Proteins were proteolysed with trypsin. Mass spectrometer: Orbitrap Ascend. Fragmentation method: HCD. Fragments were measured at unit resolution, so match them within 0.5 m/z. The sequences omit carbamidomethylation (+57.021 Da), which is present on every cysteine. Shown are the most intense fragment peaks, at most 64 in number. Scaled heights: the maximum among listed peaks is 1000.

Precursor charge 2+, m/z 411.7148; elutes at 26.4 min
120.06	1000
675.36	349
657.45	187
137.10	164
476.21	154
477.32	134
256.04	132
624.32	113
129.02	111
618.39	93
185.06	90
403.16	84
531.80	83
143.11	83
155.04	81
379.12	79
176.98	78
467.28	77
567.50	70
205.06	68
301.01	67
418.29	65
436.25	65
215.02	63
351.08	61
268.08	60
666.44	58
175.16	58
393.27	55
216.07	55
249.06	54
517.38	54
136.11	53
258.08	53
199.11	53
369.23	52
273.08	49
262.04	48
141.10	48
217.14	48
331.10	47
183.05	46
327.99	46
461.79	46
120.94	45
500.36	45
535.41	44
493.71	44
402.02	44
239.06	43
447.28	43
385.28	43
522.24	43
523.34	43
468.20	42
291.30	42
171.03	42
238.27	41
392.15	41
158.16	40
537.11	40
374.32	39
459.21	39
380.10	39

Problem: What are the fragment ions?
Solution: 155.04 y1, 256.04 y2, 618.39 y5, 675.36 y6, 205.06 b2, 137.10 y1-H2O, 657.45 y6-H2O, 176.98 a2

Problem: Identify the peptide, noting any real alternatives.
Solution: FGTNFTK(+8.01)
Match confidence: 0.99

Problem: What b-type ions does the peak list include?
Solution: b2.

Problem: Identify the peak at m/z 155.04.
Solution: The ion observed at m/z 155.04 is y1. It represents the last residue (K), charge 1+.

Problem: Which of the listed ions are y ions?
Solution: y1, y2, y5 and y6.